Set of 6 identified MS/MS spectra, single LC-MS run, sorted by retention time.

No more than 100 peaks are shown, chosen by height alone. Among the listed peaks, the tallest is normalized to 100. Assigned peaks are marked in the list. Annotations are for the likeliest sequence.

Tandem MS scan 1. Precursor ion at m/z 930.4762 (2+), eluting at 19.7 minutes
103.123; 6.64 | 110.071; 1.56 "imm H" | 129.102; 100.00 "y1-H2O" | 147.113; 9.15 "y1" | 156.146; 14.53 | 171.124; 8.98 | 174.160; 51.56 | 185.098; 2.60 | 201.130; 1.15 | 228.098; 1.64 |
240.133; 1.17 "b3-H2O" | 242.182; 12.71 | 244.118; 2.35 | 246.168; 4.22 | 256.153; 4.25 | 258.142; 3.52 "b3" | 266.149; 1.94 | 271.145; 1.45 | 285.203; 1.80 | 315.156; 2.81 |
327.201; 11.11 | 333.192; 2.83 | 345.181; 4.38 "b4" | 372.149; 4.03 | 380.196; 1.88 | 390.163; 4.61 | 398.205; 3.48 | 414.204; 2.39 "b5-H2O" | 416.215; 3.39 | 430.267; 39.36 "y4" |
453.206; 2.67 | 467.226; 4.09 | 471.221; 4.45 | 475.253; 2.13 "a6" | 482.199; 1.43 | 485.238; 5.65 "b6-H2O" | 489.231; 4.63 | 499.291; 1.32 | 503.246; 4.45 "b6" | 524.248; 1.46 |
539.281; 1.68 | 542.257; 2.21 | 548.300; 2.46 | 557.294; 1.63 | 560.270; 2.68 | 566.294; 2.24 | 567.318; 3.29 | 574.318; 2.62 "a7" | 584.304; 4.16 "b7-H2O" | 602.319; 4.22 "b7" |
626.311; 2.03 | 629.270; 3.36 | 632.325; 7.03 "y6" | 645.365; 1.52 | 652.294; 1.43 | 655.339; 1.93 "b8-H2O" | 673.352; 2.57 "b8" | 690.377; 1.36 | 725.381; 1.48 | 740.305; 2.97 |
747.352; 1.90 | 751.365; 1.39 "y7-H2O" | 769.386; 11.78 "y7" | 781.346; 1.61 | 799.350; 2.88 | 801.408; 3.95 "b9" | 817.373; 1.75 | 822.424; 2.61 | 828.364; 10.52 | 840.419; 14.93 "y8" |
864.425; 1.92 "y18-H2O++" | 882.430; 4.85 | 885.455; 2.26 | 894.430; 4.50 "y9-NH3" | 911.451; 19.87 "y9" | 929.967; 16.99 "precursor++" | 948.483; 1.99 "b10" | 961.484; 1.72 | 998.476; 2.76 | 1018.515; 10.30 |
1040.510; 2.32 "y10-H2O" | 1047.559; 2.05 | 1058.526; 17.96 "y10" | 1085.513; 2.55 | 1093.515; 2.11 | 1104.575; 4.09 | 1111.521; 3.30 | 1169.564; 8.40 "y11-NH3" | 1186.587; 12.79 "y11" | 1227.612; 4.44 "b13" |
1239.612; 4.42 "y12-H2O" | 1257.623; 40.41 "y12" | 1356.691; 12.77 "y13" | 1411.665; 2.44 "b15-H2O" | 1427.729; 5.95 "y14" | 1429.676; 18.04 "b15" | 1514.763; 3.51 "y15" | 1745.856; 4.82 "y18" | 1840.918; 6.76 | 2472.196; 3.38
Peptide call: IGSSSAVAQFAAHSDPSVK as its M+1 isotope [90%]
Share of listed intensity explained: 61%
Backbone bonds with an ion: 14 of 18
Order not shown by the fragments: G2-S3, S14-D15, P16-V18

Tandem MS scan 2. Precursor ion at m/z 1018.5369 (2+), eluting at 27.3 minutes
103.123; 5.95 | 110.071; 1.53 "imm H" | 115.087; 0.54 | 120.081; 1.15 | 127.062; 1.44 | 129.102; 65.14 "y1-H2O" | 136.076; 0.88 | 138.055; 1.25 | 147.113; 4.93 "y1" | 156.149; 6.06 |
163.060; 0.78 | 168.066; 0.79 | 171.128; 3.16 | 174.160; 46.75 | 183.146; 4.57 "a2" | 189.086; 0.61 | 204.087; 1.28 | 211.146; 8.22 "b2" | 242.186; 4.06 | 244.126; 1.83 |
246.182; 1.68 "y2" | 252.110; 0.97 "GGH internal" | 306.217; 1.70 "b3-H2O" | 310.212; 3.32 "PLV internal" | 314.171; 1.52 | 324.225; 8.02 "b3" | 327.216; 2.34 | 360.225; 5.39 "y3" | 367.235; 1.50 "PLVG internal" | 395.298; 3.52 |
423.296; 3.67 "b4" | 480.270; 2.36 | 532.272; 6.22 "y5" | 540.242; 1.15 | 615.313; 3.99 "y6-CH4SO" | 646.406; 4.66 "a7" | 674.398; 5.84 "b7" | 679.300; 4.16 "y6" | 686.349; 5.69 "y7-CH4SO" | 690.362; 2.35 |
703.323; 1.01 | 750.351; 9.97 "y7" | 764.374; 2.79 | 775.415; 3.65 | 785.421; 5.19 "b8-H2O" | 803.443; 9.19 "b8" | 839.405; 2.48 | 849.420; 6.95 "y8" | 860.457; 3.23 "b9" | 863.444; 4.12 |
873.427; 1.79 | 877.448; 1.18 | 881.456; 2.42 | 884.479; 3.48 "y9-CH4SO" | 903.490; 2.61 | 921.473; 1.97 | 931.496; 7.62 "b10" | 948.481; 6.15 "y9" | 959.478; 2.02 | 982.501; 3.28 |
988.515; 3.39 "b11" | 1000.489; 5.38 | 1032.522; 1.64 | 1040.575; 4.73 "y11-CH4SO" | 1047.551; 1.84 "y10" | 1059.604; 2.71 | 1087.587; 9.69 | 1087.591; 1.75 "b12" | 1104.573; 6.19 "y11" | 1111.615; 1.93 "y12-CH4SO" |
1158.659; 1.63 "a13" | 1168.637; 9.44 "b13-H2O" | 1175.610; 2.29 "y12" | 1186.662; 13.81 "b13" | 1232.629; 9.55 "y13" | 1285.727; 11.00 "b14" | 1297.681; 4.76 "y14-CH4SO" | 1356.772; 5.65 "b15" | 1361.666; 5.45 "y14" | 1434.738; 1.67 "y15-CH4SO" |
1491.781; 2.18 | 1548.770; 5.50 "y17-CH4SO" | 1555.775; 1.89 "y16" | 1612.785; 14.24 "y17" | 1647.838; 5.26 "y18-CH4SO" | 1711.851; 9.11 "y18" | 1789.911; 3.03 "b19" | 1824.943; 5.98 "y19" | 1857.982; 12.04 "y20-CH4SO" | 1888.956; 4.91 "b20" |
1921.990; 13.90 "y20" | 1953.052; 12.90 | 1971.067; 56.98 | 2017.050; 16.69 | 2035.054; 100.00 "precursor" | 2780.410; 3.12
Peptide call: LPLVGGHEGAGVVVAM(+15.99)GDNVK as its M+1 isotope [99%]
Share of listed intensity explained: 66%
Backbone bonds with an ion: 18 of 20
Order not shown by the fragments: G6-H7, G17-D18

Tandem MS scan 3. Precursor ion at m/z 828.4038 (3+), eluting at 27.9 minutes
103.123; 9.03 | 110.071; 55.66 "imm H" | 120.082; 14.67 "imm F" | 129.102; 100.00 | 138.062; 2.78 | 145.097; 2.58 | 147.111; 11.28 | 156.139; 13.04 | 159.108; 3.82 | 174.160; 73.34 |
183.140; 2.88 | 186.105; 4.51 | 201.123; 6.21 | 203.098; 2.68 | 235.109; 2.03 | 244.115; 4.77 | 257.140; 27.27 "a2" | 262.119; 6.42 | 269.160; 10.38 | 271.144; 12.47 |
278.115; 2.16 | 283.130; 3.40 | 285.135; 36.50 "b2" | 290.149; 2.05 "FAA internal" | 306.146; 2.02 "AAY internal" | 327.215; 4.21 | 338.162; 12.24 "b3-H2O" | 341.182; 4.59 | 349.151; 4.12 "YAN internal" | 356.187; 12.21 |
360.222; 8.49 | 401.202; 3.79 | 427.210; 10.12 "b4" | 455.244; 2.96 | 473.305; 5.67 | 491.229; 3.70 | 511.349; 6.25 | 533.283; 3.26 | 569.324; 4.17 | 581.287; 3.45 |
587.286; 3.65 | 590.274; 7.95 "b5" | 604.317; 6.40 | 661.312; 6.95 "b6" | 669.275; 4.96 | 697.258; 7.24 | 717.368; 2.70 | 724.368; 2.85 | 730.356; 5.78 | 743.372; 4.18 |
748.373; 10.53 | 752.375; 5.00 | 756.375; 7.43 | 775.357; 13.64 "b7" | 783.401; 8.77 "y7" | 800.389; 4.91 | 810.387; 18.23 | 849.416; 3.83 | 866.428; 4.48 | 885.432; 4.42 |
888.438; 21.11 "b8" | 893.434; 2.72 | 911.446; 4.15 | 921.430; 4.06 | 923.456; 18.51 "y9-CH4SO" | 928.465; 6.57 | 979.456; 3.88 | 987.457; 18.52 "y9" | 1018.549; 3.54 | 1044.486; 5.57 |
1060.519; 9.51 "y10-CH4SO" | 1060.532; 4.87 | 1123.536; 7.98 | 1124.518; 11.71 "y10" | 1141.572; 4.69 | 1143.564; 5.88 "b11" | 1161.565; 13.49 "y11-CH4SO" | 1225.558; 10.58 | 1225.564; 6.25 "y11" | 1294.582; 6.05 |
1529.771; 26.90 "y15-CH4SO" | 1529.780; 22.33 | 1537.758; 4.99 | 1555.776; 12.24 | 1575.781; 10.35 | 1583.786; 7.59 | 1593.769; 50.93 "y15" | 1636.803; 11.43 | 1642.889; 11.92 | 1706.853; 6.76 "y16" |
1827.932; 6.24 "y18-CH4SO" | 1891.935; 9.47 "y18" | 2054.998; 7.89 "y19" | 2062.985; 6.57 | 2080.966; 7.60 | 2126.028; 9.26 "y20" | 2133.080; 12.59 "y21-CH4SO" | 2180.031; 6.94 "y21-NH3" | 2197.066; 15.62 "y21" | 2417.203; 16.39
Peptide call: HFAAYANLPGTITHGM(+15.99)YSSATVR as its M+2 isotope [99%]
Share of listed intensity explained: 43%
Backbone bonds with an ion: 12 of 22
Order not shown by the fragments: H1-F2, P9-T11, G15-M16, Y17-R23

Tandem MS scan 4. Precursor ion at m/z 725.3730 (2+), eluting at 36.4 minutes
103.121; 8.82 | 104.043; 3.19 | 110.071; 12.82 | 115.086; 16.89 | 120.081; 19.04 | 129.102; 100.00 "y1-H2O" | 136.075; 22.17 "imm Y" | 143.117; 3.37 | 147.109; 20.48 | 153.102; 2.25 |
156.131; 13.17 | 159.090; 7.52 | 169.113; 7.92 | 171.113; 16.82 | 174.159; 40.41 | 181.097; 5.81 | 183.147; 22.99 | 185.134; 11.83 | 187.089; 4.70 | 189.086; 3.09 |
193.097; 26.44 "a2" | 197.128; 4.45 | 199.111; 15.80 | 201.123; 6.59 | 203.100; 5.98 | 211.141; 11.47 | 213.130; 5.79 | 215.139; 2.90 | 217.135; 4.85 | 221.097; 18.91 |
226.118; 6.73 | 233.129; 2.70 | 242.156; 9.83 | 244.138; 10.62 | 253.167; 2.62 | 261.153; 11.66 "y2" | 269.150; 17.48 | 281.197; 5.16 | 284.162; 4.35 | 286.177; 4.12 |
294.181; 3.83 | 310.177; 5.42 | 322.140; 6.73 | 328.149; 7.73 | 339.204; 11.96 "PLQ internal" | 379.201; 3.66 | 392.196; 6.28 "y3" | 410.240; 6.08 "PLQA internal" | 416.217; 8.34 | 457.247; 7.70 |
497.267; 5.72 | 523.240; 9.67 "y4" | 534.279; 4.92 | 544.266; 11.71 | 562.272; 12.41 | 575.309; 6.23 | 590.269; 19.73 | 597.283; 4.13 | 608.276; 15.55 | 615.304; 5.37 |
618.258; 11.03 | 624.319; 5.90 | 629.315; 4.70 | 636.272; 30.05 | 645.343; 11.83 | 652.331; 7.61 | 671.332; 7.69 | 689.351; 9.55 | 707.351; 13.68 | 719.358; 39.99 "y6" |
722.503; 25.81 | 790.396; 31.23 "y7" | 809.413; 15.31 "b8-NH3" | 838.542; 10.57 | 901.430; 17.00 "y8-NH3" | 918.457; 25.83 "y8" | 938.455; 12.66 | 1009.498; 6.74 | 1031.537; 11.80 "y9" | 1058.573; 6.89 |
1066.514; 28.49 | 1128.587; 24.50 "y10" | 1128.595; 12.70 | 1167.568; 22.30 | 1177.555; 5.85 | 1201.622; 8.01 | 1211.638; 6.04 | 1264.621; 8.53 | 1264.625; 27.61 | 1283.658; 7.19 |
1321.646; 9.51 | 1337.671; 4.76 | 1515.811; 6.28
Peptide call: GYVPLQAPVMMNK as its M+2 isotope [90%]
Share of listed intensity explained: 31%
Backbone bonds with an ion: 8 of 12
Order not shown by the fragments: G1-V3, P8-V9, N12-K13

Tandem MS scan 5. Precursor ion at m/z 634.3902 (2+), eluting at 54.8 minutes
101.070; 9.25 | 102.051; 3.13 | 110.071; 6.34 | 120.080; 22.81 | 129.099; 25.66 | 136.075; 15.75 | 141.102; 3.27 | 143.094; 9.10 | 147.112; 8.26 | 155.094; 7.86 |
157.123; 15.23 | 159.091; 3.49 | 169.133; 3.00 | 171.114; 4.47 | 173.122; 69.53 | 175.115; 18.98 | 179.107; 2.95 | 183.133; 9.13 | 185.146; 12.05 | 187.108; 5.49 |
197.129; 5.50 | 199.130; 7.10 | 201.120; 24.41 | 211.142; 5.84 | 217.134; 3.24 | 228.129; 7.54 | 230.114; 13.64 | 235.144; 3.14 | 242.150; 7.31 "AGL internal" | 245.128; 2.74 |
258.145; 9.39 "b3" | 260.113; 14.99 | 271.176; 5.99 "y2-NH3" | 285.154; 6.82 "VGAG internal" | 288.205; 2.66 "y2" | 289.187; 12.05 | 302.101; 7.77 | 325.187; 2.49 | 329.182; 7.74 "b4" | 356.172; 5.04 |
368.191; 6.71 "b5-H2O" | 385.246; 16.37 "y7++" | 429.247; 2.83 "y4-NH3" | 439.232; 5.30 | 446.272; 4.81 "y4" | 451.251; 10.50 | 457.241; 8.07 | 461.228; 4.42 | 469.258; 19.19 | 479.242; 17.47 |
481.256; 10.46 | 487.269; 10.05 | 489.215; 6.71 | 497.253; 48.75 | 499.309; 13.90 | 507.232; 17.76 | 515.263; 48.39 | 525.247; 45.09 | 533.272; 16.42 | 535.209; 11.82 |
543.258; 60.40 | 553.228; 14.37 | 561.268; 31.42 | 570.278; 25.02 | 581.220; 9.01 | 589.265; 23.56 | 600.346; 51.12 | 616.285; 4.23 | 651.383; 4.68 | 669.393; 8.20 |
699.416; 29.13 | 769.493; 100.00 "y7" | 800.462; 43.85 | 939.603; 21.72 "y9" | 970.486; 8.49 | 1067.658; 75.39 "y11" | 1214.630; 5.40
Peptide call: TVGAGLPIIGTLR [99%]
Error: -0.1 ppm
Share of listed intensity explained: 21%
Backbone bonds with an ion: 6 of 12
Order not shown by the fragments: T1-V2, G5-L6, P7-I9, G10-T11, L12-R13

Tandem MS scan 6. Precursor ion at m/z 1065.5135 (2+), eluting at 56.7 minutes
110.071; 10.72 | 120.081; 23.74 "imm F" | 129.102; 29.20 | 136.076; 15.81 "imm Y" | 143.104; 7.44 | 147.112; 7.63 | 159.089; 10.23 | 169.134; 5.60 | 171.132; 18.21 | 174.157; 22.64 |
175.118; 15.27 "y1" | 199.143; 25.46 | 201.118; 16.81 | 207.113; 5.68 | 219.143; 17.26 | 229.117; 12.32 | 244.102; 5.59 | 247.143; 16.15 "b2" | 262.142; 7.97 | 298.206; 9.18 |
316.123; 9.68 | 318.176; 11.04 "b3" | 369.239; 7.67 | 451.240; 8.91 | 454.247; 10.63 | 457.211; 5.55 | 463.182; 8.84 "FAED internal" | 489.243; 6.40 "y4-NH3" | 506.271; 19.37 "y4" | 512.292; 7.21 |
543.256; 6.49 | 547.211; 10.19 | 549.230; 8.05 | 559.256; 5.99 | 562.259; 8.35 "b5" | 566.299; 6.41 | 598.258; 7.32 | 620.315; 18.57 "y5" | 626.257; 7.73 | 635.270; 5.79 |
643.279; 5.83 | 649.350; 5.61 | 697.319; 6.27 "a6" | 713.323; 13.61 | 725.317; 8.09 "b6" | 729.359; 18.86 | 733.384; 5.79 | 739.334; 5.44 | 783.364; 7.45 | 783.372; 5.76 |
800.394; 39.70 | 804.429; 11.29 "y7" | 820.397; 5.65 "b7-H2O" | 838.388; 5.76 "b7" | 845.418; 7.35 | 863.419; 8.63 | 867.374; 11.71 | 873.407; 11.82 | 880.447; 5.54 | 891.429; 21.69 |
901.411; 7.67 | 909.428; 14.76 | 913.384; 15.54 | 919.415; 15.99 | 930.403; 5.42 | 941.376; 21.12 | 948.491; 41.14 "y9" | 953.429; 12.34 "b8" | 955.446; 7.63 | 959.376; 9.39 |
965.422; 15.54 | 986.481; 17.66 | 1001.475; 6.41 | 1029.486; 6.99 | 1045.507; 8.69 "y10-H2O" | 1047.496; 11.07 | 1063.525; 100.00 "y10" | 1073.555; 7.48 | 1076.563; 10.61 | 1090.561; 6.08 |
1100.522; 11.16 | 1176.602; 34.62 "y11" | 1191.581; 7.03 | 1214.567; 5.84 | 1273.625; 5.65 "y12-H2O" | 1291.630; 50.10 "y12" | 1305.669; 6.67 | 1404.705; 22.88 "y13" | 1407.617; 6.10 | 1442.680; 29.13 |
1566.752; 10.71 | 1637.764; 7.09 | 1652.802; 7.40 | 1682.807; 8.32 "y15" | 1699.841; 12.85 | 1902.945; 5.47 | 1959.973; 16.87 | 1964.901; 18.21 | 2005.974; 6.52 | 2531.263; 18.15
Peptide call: VFAEDYLDIN(+0.98)GSAINPYAR as its M+1 isotope [90%]
Share of listed intensity explained: 36%
Backbone bonds with an ion: 13 of 18
Order not shown by the fragments: V1-F2, G11-S12, A13-I14, P16-A18

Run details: Enzymatic digestion was performed using trypsin.